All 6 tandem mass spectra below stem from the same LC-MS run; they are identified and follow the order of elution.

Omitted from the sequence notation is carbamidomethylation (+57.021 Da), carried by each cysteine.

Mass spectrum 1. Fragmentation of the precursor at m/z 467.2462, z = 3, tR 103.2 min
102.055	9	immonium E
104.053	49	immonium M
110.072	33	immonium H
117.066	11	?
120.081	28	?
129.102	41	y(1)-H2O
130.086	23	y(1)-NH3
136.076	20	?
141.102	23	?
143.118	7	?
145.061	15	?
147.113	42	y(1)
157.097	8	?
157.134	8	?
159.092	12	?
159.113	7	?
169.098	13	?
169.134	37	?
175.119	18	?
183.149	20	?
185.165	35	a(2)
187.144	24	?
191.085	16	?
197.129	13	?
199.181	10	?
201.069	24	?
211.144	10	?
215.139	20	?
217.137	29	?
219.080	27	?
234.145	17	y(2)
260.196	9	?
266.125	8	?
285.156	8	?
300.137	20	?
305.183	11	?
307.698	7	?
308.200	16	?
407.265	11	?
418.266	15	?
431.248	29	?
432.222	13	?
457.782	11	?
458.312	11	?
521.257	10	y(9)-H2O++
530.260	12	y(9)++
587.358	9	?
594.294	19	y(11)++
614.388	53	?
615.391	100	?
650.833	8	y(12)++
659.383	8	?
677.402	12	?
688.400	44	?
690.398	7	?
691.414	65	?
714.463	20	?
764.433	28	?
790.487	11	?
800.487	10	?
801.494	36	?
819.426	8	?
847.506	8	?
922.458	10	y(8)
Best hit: VIGAHSLEEMVSK
Certainty: 99%
Monoisotopic mass: 1398.7177 Da

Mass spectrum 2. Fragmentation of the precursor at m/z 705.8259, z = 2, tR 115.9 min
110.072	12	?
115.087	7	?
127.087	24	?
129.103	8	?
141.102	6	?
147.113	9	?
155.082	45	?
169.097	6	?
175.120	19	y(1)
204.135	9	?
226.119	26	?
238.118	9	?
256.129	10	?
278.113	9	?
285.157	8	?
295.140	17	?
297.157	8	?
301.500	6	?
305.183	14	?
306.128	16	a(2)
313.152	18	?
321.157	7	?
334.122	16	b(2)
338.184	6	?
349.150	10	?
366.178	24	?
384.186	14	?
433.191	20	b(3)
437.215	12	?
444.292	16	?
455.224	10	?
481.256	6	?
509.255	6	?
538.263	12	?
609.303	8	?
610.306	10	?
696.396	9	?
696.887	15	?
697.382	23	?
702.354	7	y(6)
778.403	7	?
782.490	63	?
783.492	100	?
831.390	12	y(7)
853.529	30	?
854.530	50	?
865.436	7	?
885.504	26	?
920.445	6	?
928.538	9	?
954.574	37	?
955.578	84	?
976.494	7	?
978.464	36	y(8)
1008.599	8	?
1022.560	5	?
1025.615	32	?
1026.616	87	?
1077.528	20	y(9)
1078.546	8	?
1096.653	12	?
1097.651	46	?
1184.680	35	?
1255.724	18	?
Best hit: M(+15.99)WVFEENINGR
Certainty: 90%
Monoisotopic mass: 1409.6398 Da
Protein's organism: Gallus gallus

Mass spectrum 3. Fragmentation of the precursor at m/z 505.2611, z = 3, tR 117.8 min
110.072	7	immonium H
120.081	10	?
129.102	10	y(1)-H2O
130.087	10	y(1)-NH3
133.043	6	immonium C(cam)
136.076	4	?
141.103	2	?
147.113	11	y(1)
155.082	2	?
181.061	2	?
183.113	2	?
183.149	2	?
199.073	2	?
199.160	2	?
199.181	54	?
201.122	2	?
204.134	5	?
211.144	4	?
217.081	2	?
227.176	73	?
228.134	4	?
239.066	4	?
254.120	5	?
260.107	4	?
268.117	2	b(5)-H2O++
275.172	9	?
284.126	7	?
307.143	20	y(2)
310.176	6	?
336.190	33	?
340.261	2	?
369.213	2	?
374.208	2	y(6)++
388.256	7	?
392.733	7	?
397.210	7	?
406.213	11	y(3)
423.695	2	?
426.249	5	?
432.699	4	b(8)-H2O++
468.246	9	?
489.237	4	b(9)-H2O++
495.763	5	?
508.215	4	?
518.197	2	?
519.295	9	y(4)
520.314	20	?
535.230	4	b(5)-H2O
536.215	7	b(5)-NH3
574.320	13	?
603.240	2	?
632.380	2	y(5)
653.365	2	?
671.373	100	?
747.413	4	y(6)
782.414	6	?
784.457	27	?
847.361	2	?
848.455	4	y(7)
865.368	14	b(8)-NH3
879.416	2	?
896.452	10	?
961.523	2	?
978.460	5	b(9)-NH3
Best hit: QDATHLTDLLVCK
Certainty: 99%
Monoisotopic mass: 1512.7606 Da
Protein's organism: Gallus gallus

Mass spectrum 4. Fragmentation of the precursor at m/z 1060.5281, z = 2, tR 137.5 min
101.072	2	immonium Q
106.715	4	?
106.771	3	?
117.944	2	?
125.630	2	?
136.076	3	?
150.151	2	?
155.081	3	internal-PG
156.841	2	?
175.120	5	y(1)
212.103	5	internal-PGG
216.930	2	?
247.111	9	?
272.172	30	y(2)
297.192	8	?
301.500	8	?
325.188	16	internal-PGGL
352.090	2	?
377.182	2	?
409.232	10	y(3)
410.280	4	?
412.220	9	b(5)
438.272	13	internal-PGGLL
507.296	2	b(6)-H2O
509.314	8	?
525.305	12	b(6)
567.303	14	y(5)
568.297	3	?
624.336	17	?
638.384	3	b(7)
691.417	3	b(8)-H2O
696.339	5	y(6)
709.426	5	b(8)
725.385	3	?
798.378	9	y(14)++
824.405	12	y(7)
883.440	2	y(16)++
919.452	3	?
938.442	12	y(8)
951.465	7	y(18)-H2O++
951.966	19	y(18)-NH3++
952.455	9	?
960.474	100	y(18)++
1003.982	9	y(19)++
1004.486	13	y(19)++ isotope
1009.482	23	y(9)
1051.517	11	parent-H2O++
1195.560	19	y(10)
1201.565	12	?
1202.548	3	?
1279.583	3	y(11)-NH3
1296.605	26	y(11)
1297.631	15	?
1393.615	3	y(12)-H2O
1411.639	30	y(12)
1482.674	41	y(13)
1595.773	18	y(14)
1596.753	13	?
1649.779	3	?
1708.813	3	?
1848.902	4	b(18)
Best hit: LSPGGLLADTWANQEGTHPR
Certainty: 99%
Monoisotopic mass: 2119.0447 Da
Protein's organism: Gallus gallus

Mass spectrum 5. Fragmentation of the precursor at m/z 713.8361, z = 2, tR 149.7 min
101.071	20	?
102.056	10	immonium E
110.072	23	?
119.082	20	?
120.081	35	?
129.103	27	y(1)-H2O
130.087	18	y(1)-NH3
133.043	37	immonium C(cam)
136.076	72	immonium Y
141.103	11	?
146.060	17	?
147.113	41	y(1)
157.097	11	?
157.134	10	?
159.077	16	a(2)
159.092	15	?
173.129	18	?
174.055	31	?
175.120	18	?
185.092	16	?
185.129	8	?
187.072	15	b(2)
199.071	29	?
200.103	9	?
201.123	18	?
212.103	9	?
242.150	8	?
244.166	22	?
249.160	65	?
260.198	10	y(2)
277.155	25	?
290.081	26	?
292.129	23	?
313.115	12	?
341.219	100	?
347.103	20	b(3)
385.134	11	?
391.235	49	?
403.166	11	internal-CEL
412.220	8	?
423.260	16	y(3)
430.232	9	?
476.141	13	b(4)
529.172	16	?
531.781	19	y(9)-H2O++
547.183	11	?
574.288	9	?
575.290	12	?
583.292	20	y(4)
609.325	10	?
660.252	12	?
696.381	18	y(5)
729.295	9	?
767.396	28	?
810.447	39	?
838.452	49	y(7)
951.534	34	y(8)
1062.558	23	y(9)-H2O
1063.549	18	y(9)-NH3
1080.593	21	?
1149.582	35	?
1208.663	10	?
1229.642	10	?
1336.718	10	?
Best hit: DACELAALCYLK
Certainty: 99%
Monoisotopic mass: 1425.6632 Da

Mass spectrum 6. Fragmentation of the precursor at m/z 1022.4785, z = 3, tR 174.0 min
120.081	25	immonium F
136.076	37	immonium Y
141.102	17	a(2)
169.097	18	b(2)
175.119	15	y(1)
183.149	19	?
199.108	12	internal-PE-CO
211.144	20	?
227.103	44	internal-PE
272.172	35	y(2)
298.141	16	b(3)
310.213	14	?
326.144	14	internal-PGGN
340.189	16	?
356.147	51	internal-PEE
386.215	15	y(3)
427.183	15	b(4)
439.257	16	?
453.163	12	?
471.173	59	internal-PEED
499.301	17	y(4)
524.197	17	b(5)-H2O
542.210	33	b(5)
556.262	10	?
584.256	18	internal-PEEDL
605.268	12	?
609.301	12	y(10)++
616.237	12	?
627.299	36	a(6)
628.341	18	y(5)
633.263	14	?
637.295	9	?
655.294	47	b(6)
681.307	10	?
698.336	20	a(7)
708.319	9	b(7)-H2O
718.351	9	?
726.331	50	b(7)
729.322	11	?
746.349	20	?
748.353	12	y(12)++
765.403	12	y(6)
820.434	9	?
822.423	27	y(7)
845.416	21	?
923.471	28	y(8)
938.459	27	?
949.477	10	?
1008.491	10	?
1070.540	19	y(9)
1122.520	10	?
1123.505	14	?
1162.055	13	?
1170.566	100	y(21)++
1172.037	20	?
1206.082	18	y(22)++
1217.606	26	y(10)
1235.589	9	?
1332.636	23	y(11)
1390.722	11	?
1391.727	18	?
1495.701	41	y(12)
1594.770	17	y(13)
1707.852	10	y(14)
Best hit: APEEDLAPGGNSGYLVYDFFTGHELNPR
Certainty: 99%
Monoisotopic mass: 3064.4203 Da
Protein's organism: Gallus gallus

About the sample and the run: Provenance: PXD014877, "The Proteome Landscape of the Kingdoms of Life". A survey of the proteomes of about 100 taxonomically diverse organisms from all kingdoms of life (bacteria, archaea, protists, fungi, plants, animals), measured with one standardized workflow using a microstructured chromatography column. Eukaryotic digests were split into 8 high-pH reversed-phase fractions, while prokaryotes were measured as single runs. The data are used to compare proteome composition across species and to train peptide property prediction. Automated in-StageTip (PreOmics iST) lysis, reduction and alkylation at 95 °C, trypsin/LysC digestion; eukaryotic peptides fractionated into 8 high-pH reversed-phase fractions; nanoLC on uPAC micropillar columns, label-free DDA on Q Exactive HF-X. The sample: organism: Gallus gallus; fraction: high-pH fraction 7. Peptides were produced with trypsin as the protease. Fragmentation = HCD.